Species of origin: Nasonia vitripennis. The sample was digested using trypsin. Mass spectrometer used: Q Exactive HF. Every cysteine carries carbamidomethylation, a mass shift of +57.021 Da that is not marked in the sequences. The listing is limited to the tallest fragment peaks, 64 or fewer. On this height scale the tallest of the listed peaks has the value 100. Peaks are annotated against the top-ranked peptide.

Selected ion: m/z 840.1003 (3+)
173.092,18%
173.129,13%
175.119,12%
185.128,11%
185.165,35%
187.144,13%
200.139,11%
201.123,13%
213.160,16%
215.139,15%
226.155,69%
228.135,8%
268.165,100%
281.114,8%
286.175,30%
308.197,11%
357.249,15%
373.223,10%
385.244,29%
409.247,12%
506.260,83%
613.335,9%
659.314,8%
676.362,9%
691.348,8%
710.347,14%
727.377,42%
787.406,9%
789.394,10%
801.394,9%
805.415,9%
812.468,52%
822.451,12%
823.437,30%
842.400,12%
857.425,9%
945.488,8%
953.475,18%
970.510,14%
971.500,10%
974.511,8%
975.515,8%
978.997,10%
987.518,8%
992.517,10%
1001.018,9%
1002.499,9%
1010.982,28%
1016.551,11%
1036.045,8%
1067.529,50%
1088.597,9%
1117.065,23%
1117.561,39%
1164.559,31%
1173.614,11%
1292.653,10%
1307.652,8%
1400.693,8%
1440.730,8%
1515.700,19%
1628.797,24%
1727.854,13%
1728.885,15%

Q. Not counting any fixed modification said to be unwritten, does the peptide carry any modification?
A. The answer is no.

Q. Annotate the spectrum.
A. 281.114: y2+ +FD; 506.260: y4+ +PK; 676.362: y6+ +GL; 823.437: y7+ +F; 1164.559: y10+ +PED; 1292.653: y11+ +K; 953.475: y16++; 1010.982: y17++ +D; 1067.529: y18++ +I; 1117.065: y19++ +V; 1173.614: y20++ +L; 173.092: b2+ +AT; 286.175: b3+ +L; 385.244: b4+ +V; 805.415: y7-H2O+; 268.165: b3-H2O+; 357.249: a4+; 173.129: int. SL-CO; 185.165: int. LV-CO; 187.144: int. TL-CO; 201.123: int. SL; 213.160: int. LV; 215.139: int. TL; 226.155: int. KP; 373.223: int. FKP; 1117.561: y19++ isotope

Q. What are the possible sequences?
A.
  ATLVIDSLEHFKPEDFGLPKFD [0.99]

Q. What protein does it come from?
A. pseudouridine 5'-phosphatase (100113625, A0A7M7GDA1), residues 209 to 230.

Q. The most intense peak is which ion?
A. The annotation at m/z 268.165 is b3-H2O+, which stands for the first 3 residues (ATL), charge 1+ after loss of water.

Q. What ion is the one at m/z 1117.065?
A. Ion y19++ is the peak at m/z 1117.065: the last 19 residues (VIDSLEHFKPEDFGLPKFD), charge 2+.